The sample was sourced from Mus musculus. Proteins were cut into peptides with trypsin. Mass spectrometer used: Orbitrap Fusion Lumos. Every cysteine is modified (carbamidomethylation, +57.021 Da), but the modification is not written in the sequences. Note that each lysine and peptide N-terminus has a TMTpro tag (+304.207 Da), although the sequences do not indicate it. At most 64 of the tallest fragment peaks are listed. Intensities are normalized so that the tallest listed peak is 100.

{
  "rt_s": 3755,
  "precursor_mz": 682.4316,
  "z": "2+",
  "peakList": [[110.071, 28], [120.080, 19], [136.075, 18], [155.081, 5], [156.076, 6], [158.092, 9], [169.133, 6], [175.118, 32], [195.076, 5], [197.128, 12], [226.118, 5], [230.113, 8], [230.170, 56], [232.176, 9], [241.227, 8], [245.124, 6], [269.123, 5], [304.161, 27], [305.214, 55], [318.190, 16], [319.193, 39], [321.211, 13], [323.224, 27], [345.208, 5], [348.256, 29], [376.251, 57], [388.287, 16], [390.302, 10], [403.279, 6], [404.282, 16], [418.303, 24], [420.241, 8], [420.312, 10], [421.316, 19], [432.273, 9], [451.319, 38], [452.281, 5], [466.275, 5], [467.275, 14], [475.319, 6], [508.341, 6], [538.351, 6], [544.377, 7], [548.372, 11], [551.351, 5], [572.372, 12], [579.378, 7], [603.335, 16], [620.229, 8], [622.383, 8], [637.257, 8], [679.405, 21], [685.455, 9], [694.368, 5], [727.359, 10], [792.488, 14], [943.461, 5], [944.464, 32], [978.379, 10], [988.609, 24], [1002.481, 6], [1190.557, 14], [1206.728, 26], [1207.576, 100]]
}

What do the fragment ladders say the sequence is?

The 2+ precursor at m/z 682.4316 corresponds to a neutral mass of 1362.849 Da.

For the y series, read from the C-terminus and start from water plus a proton (19.018):
y1 451.319: +432.301 = K(+304.21)
y2 508.341: +57.022 = G
y 622.383: +114.042 = maybe N, or G + G
y 679.405: +57.022 = G
y 792.488: +113.083 = L/I
y 988.609: +196.121 = a gap consistent with P + V
Delta (MH+ - last y): 375.25 = A with the terminal +304.21

b series, read from the N-terminus, starting from a proton (1.007):
b1 376.251: +375.244 = A with the terminal +304.21
b3 572.372: +196.121 = a gap consistent with P + V
b4 685.455: +113.083 = L/I

These singly charged ions give only part of the sequence: A[196.121]LG[114.042]GK. L is written for L/I.

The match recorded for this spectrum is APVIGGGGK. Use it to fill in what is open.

196.121 = PV (calculated 196.121)
114.042 = GG (calculated 114.043)
The peptide's calculated mass is 1362.848 Da.

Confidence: 99%
Annotated peaks: 305.214: intact tag; 348.256: a1; 376.251: b1; 451.319: y1; 508.341: y2; 544.377: a3; 572.372: b3; 622.383: y4; 679.405: y5; 685.455: b4; 792.488: y6; 988.609: y8